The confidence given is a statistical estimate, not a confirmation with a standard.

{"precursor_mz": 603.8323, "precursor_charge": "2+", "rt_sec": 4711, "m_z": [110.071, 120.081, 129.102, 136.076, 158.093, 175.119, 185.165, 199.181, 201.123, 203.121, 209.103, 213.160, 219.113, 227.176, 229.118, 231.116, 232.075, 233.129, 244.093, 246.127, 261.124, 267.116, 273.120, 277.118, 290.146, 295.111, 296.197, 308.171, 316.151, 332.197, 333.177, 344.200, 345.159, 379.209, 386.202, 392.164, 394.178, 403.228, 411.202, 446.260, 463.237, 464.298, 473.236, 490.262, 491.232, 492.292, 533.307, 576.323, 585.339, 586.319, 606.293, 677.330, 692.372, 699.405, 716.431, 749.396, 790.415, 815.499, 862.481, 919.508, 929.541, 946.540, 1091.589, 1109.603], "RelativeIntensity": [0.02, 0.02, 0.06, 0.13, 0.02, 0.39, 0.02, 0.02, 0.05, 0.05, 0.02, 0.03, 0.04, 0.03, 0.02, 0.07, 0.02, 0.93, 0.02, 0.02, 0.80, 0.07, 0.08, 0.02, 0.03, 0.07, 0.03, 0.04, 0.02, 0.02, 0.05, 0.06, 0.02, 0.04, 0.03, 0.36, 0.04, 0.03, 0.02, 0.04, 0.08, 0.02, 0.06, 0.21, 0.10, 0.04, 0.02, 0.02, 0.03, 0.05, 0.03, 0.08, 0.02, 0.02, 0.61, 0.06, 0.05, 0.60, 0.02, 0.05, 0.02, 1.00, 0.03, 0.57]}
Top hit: PYMVLLSLDR - 99%
Modifications: none | Molecular formula: C55H91N13O15S | Precursor error: +1.8 ppm | Cleavages seen: 8 of 9 | Taxon: Homo sapiens | Precursor neutral mass: 1205.650 Da | Residues whose order the peaks leave open: none
Peaks accounted for: 136.08 -> Imm-Y, 158.09 -> y1-NH3, 175.12 -> y1, 185.17 -> internal VL-CO, 199.18 -> internal LL-CO, 201.12 -> internal LS, 203.12 -> internal MV-CO, 213.16 -> internal VL, 227.18 -> internal LL, 229.12 -> internal LD, 231.12 -> internal MV, 233.13 -> a2, 261.12 -> b2, 267.12 -> internal YM-CO, 273.12 -> y2-NH3, 290.15 -> y2, 295.11 -> internal YM, 316.15 -> internal SLD, 344.20 -> internal MVL, 386.20 -> y3-NH3, 392.16 -> b3, 394.18 -> internal YMV, 403.23 -> y3, 463.24 -> a4, 473.24 -> y4-NH3, 490.26 -> y4, 491.23 -> b4, 585.34 -> y5-H2O, 586.32 -> y5-NH3, 699.41 -> y6-NH3, 716.43 -> y6, 815.50 -> y7, 946.54 -> y8, 1091.59 -> y9-H2O, 1109.60 -> y9

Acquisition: The sample is from Homo sapiens. Sample details: clinical group: histologically normal; time: adult; material: natural killer cells; extract: SDS-PAGE gel protein fractionation; method: gel fractionation, LTQ Orbitrap Elite; fraction: 19. Proteolysis: trypsin. Frag. method: HCD.